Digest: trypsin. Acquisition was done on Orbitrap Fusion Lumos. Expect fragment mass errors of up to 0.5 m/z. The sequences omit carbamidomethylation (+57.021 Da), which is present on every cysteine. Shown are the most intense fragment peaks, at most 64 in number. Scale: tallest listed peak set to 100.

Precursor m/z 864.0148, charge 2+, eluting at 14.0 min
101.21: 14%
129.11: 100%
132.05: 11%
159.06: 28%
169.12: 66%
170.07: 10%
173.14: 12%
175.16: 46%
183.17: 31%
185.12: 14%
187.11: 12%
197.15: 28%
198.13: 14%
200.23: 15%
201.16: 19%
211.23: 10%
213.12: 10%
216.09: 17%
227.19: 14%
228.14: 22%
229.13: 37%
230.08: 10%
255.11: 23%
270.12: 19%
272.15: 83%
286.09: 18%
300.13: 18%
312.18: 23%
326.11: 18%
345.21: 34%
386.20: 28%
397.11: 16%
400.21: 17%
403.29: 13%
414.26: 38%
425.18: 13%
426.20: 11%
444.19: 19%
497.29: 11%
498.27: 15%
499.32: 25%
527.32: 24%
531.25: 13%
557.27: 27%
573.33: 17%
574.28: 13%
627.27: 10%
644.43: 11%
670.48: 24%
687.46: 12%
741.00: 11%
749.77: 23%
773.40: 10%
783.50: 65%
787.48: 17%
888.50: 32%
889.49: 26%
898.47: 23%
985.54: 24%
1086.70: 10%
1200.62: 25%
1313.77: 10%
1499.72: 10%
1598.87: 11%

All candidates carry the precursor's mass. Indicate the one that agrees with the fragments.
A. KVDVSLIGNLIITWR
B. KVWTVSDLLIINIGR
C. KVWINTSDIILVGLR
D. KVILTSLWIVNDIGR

Choose C, KVWINTSDIILVGLR.

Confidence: 99%
Assignments:
m/z 101.21: a1
m/z 159.06: imm W
m/z 175.16: y1
m/z 200.23: a2
m/z 211.23: b2-NH3
m/z 228.14: b2
m/z 270.12: y2-H2O
m/z 345.21: y3
m/z 386.20: a3
m/z 397.11: b3-NH3
m/z 414.26: b3
m/z 444.19: y4
m/z 499.32: a4
m/z 527.32: b4
m/z 557.27: y5
m/z 670.48: y6
m/z 783.50: y7
m/z 898.47: y8
m/z 985.54: y9
m/z 1086.70: y10
m/z 1200.62: y11
m/z 1313.77: y12
m/z 1499.72: y13
m/z 1598.87: y14